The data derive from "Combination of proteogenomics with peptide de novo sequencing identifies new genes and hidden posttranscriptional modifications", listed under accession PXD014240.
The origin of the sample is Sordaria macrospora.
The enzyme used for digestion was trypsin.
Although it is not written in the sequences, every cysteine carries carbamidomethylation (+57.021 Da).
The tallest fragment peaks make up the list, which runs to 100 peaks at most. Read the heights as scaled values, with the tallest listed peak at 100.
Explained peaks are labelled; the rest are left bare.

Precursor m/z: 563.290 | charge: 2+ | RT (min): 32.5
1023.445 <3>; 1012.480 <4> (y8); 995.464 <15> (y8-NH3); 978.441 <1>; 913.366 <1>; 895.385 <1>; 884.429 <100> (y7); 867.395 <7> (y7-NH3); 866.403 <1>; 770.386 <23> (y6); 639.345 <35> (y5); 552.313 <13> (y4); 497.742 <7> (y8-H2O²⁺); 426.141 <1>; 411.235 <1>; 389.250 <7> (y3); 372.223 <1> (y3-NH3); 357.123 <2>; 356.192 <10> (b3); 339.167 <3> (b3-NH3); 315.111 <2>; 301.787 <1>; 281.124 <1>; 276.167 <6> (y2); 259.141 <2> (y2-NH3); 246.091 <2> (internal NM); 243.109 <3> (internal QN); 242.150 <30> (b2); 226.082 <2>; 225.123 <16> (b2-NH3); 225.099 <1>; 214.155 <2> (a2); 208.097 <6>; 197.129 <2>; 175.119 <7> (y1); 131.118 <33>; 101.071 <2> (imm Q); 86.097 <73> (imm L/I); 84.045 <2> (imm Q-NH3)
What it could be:
1) LQNMSYLTR: 99%
Formula: C48H80N14O15S; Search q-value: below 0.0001; From protein: Lccl domain-containing protein (SMACR_05177, A0A8S8ZSJ7); Location: 32-40; Protein's organism: Sordaria macrospora